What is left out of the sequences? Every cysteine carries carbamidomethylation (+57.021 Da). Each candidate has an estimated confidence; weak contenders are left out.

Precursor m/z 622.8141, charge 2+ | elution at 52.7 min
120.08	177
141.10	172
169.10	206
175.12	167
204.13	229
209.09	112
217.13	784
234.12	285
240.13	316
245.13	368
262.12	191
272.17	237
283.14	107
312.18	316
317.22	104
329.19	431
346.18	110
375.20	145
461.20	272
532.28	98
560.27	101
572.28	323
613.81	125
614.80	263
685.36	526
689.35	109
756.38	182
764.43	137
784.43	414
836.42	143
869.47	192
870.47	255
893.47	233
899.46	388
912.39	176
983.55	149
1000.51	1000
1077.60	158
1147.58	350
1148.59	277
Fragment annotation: 175.12 -> y1 +R | 329.19 -> y3 +PG | 572.28 -> y5 +NE | 685.36 -> y6 +I | 784.43 -> y7 +V | 899.46 -> y8 +D | 1000.51 -> y9 +T | 1147.58 -> y10 +F | 245.13 -> b2 +PF | 346.18 -> b3 +T | 461.20 -> b4 +D | 560.27 -> b5 +V | 217.13 -> a2 | 532.28 -> a5 | 613.81 -> p-H2O++ | 120.08 -> Imm-F
ID: PFTDVINEPGR
Estimated probability: 0.99
Modifications: none | Calculated monoisotopic mass: 1243.6197 Da | Intensity explained: 55% | Protein: Corrinoid/iron-sulfur protein small subunit (acsD, Q07341) | Taxon: Moorella thermoacetica | Neutral mass: 1243.614 Da | Termini: one end was not made by the enzyme

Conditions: Species of origin: Moorella thermoacetica ATCC 39073. Proteins extracted with 1% SDS and 8 M urea, sonicated, trypsin digested, C18 spin column cleanup; EASY-nano-LC 1200 coupled to Orbitrap Fusion Lumos, DDA, label-free. The sample: strain: ATCC 39073. Proteolysis was carried out with trypsin. The instrument was Orbitrap Fusion Lumos, and the fragmentation method was HCD.